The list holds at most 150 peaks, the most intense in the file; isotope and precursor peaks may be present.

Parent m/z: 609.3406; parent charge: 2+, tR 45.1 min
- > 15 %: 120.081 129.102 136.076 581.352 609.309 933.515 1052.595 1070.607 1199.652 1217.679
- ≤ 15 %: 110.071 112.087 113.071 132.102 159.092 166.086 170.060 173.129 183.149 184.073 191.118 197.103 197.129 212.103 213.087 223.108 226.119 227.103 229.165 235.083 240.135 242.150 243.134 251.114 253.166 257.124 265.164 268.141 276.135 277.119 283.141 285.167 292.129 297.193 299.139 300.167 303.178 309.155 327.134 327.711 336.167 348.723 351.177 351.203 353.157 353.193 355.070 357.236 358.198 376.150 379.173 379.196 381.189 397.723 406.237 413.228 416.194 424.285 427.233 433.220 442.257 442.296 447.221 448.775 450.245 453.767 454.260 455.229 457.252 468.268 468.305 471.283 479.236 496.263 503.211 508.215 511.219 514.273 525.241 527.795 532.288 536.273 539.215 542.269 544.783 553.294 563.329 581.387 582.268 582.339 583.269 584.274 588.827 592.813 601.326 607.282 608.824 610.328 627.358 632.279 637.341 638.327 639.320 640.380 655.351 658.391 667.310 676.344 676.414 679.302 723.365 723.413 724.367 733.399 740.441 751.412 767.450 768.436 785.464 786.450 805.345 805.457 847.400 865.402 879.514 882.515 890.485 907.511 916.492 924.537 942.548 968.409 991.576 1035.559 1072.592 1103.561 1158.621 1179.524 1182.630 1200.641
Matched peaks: y1 +F 166.086, y3 +RQ 450.245, y4 +L 563.329, y5 +L 676.414, y6 +E 805.457, y7 +Q 933.515, b2 +QR 285.167, b3 +Q 413.228, b4 +E 542.269, b5 +L 655.351, b6 +L 768.436, b7 +R 924.537, b8 +Q 1052.595, y2-H2O 276.135, y2-NH3 277.119, y3-NH3 433.220, y7-NH3 916.492, y8-NH3 1072.592, b2-NH3 268.141, b4-NH3 525.241, b5-H2O 637.341, b5-NH3 638.327, b6-NH3 751.412, b7-NH3 907.511, b7-H2O^2+ 453.767, b7-NH3^2+ 454.260, a4 514.273, a5 627.358, a6 740.441, parent 1217.679, Imm-R-NH3 112.087, Imm-F 120.081
Peptide matches:
#1 QRQELLRQF - 0.99
Formula: C53H88N18O15 | Error: -0.8 ppm | Backbone bonds with an ion: 7 of 8 | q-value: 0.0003 | From protein: Plectin (PLEC, Q15149)

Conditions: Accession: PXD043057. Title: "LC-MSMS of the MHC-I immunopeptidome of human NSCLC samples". Source species: Homo sapiens. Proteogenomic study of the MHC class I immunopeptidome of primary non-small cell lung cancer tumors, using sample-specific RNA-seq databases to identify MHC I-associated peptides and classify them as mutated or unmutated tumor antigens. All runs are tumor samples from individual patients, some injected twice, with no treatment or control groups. Sample details: material: lung tumor tissue; clinical group: non-small cell lung carcinoma; extract: MHC class I immunoprecipitation (W6/32), eluted peptides. Digestion protocol: none (no protease). Instrument of acquisition: orbitrap.